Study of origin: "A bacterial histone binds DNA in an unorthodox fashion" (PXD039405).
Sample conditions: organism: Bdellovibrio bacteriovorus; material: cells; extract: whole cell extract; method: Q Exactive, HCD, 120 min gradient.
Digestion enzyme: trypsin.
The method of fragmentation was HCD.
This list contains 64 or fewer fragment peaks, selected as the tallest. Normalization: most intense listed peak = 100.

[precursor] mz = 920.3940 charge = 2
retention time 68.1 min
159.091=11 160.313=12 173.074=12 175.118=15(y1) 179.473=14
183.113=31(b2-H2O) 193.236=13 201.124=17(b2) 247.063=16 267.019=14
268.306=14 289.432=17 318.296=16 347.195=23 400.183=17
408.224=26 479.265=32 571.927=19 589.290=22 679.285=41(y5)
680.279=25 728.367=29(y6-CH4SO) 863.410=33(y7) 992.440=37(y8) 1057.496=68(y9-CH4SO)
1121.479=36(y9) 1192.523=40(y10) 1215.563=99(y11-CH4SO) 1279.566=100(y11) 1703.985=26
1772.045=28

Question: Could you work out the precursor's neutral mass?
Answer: 1838.773 Da, i.e. (m/z − 1.00728) × 2.

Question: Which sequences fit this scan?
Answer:
1) VTEC(cam)ASAEEALNEM(ox)NR: high